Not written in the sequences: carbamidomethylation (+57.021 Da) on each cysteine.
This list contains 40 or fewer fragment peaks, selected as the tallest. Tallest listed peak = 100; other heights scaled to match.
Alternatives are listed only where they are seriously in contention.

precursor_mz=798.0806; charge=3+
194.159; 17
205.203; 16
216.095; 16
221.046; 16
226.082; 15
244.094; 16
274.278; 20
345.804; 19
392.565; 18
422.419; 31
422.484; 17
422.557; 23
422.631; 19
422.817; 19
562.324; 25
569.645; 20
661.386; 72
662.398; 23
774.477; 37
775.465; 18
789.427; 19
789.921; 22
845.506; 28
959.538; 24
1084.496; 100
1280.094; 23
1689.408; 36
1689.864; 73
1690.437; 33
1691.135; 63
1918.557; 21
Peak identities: 562.324 (y5); 661.386 (y6); 774.477 (y7); 845.506 (y8); 959.538 (y9)
Matches:
#1 MGGNLASIINEADFNAIVSQLSK, 0.60

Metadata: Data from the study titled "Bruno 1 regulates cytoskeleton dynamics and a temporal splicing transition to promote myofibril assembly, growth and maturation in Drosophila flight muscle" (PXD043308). The analysed material came from Drosophila melanogaster. Digest: trypsin. Tandem mass spectra were obtained on Q Exactive HF by means of HCD fragmentation.